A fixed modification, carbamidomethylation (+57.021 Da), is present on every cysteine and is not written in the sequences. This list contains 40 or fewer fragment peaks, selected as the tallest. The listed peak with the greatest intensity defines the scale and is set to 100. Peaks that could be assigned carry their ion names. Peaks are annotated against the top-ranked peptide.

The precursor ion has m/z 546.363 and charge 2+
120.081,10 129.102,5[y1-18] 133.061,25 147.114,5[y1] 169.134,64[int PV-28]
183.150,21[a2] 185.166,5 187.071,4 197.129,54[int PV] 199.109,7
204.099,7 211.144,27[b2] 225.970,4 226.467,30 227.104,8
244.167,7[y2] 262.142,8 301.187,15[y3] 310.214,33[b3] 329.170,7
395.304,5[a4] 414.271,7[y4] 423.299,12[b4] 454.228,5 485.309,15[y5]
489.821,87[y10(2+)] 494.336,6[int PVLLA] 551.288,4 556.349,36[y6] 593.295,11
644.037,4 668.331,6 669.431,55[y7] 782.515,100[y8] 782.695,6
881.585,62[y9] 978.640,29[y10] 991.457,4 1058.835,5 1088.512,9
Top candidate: IPVLLAALGPK (0.99)
Modified residues: none | Share of listed intensity explained: 79% | Cleavages seen: 10 of 10 | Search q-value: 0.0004 | Order not fixed by the main ion series: none

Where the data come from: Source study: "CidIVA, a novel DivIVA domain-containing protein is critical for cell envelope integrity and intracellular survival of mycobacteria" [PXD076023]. Conditions of this sample: organism: Mycobacterium smegmatis; material: cell lysate immunoprecipitate; treatment: anti-FLAG pull-down; time: 12 h growth. Digestion of the proteins employed trypsin. MS instrument: orbitrap | fragmentation: HCD.